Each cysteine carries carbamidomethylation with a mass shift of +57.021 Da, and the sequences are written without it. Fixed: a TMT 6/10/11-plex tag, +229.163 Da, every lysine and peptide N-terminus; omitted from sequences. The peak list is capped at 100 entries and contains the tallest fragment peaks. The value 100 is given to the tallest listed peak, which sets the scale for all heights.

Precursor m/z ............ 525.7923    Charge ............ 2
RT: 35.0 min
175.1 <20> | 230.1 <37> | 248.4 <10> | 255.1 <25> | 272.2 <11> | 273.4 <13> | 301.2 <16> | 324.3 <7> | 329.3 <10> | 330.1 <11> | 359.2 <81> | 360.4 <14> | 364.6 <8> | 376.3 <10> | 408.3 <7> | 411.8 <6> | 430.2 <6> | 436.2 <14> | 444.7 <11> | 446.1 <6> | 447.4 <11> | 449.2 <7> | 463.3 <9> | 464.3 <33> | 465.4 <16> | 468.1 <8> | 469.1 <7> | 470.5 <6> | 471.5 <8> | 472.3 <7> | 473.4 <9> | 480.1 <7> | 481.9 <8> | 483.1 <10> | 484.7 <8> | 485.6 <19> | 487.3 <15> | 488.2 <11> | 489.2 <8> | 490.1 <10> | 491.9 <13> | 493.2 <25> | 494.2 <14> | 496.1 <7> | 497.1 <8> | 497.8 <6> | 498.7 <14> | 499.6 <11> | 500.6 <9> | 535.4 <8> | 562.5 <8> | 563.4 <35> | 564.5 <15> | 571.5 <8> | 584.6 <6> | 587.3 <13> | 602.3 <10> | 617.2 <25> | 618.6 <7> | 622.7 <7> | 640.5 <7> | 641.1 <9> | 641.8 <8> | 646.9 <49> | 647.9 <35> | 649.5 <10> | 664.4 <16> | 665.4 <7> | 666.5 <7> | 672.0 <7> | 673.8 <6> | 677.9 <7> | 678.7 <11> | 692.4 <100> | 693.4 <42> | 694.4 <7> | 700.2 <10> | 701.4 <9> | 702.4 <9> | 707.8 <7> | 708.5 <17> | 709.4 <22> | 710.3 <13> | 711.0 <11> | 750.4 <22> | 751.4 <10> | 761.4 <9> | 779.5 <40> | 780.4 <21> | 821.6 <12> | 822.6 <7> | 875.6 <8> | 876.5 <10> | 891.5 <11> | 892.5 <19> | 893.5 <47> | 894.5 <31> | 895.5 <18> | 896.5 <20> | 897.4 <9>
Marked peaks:
* 175.1 = y1 +R
* 272.2 = y2 +P
* 359.2 = y3 +S
* 488.2 = y4 +E
* 587.3 = y5 +V
* 750.4 = y6 +Y
* 301.2 = b1 +A
* 464.3 = b2 +Y
* 563.4 = b3 +V
* 692.4 = b4 +E
* 779.5 = b5 +S
* 876.5 = b6 +P
* 761.4 = b5-H2O
* 535.4 = a3
* 360.4 = y3 iso1
* 564.5 = b3 iso1
* 693.4 = b4 iso1
* 751.4 = y6 iso1
* 780.4 = b5 iso1
Assignment: AYVESPR
Reliability: firm
Modified residues: only the fixed ones | Molecular formula: C44[13C]4H76N11[15N]O14 | Precursor mass error: -0.8 ppm | Intensity explained: 34% | Backbone bonds with an ion: 6 of 6 | Species: Pelagomonas calceolata | Measured neutral mass: 1049.570 Da | Order taken from the database: none

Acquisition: Sample origin: Pelagomonas calceolata. The sample: strain: CCMP1756; material: cells; medium: Aquil synthetic seawater; mixed conditions: iron replete, deplete and resupply at high and low light, day and night, plus pooled reference; fraction: 4. Enzyme: trypsin. How were the spectra acquired? On LTQ Orbitrap Velos, using CID. Low-resolution MS/MS; allow 0.5 m/z on fragment masses.